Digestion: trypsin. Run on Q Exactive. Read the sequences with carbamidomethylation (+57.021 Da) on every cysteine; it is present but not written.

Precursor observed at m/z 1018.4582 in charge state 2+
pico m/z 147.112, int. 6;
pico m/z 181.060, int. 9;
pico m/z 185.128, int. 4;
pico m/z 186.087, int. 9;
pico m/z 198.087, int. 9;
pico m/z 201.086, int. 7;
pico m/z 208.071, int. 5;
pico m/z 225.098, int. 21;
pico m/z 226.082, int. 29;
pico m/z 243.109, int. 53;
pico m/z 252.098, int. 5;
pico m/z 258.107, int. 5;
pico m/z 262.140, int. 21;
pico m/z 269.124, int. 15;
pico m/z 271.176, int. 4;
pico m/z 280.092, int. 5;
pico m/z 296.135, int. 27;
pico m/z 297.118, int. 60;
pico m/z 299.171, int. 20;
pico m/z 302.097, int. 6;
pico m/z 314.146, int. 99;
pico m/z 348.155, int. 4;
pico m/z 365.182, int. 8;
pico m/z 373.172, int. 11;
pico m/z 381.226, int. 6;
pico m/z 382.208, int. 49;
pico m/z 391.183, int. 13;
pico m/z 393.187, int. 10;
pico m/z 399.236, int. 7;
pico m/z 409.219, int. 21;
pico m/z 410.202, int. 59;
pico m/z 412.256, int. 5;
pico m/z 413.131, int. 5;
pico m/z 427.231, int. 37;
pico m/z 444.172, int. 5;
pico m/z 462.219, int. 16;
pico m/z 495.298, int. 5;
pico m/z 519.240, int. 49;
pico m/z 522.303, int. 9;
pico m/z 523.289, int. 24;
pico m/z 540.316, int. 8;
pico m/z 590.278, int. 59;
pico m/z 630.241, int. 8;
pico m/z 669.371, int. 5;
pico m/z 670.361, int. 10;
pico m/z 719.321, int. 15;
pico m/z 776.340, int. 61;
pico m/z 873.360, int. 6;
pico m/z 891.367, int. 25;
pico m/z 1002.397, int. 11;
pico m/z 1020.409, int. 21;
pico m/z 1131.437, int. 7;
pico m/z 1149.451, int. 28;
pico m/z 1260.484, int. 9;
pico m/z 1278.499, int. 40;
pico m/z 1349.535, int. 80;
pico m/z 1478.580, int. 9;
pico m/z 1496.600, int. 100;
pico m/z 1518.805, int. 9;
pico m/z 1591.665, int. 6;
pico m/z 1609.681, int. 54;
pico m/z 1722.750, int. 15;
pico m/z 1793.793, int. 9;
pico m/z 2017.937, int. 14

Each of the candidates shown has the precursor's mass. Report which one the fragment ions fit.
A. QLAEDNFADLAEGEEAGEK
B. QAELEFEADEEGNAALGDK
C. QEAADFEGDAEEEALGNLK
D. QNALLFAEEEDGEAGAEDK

It's D: QNALLFAEEEDGEAGAEDK.

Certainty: 99%
Matched peaks:
147.112  y1
262.140  y2
391.183  y3
462.219  y4
519.240  y5
590.278  y6
719.321  y7
776.340  y8
891.367  y9
1020.409  y10
1149.451  y11
1278.499  y12
1349.535  y13
1496.600  y14
1609.681  y15
1722.750  y16
1793.793  y17
243.109  b2
314.146  b3
427.231  b4
540.316  b5
373.172  y3-H2O
873.360  y9-H2O
1002.397  y10-H2O
1131.437  y11-H2O
1260.484  y12-H2O
1478.580  y14-H2O
1591.665  y15-H2O
225.098  b2-H2O
226.082  b2-NH3
296.135  b3-H2O
297.118  b3-NH3
409.219  b4-H2O
410.202  b4-NH3
522.303  b5-H2O
523.289  b5-NH3
669.371  b6-H2O
670.361  b6-NH3
399.236  a4
185.128  internal-AL
186.087  internal-NA
201.086  internal-AE
258.107  internal-GEA
299.171  internal-NAL
302.097  internal-EDG
348.155  internal-FAE
412.256  internal-NALL